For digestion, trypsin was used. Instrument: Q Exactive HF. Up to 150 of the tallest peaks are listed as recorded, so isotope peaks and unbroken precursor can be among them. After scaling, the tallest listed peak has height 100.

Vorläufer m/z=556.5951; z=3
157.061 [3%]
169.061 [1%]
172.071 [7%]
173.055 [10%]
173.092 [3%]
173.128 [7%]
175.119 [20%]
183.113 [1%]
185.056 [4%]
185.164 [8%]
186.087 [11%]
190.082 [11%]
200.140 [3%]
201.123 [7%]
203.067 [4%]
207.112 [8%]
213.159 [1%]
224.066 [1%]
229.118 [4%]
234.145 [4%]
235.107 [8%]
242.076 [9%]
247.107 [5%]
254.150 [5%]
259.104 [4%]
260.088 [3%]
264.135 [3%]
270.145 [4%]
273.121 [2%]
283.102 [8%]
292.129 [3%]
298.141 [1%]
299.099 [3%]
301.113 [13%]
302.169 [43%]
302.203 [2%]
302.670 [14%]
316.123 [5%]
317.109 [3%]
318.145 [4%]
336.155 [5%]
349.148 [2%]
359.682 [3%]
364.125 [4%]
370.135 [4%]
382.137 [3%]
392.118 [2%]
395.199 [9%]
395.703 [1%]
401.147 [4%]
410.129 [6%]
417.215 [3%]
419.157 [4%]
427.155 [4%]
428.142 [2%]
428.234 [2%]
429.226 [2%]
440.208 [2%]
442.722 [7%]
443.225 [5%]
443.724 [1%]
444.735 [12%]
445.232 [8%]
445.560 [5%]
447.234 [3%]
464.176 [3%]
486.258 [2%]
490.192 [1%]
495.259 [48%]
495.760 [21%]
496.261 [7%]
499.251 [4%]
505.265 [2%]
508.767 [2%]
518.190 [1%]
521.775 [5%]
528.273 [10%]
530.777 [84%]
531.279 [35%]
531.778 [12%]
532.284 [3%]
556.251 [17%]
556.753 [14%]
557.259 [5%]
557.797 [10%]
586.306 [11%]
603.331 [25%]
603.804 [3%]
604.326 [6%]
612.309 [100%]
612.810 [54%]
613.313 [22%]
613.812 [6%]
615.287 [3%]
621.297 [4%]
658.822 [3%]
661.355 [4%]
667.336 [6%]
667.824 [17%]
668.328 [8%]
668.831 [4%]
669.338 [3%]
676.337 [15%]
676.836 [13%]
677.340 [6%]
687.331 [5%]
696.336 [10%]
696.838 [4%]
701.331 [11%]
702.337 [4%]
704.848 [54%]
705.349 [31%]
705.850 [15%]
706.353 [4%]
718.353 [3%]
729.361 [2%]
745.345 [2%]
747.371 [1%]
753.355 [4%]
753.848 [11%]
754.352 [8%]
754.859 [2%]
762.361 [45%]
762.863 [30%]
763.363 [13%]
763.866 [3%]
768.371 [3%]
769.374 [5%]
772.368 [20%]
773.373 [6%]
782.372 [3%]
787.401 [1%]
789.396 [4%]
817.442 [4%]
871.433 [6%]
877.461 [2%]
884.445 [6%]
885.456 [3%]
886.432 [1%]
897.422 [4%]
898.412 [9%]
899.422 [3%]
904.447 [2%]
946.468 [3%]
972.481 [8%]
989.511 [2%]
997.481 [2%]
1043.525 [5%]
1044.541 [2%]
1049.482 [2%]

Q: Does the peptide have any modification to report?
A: Yes. Present: deamidation on N3.

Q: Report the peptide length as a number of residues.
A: Residue count: 16.

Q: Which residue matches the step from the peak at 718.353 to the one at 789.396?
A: The gap amounts to 71.043; the matching residue is alanine (A) at residue mass 71.037.

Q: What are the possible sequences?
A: GSN[Deamidated]GQYATVADSANRR 0.99

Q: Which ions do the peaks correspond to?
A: 175.119 is y1, 603.331 is y5, 302.169 is y5++, 718.353 is y6, 359.682 is y6++, 789.396 is y7, 395.199 is y7++, 444.735 is y8++, 989.511 is y9, 495.259 is y9++, 530.777 is y10++, 612.309 is y11++, 676.337 is y12++, 704.848 is y13++, 762.361 is y14++, 260.088 is b3, 317.109 is b4, 428.234 is y3-NH3, 586.306 is y5-NH3, 701.331 is y6-NH3, 772.368 is y7-NH3, 871.433 is y8-NH3, 972.481 is y9-NH3, 486.258 is y9-H2O++, 1043.525 is y10-NH3, 521.775 is y10-H2O++, 667.336 is y12-H2O++, 667.824 is y12-NH3++, 696.336 is y13-NH3++, 753.355 is y14-H2O++, 753.848 is y14-NH3++, 242.076 is b3-H2O, 299.099 is b4-H2O, 427.155 is b5-H2O, 428.142 is b5-NH3, 173.055 is int(N[Deamidated]G), 173.092 is int(AT), 173.128 is int(TV-CO), 183.113 is int(TV-H2O), 185.056 is int(SN[Deamidated]-H2O), 186.087 is int(GQ), 201.123 is int(TV), 203.067 is int(SN[Deamidated]), 207.112 is int(YA-CO), 235.107 is int(YA), 264.135 is int(QY-CO), 273.121 is int(SAN), 292.129 is int(QY), 301.113 is int(N[Deamidated]GQ), 318.145 is int(YAT-H2O), 336.155 is int(YAT), 349.148 is int(GQY), 464.176 is int(N[Deamidated]GQY), 302.670 is y5++ 13C, 395.703 is y7++ 13C, 445.232 is y8++ 13C, 495.760 is y9++ 13C, 496.261 is y9++ 13C2, 531.279 is y10++ 13C, 531.778 is y10++ 13C2, 532.284 is y10++ 13C3, 612.810 is y11++ 13C, 613.313 is y11++ 13C2, 613.812 is y11++ 13C3, 668.328 is y12-NH3++ 13C, 668.831 is y12-NH3++ 13C2, 669.338 is y12-NH3++ 13C3, 676.836 is y12++ 13C, 677.340 is y12++ 13C2, 696.838 is y13-NH3++ 13C, 702.337 is y6-NH3 13C, 705.349 is y13++ 13C, 705.850 is y13++ 13C2, 706.353 is y13++ 13C3, 754.352 is y14-NH3++ 13C, 754.859 is y14-NH3++ 13C2, 762.863 is y14++ 13C, 763.363 is y14++ 13C2, 763.866 is y14++ 13C3, 773.373 is y7-NH3 13C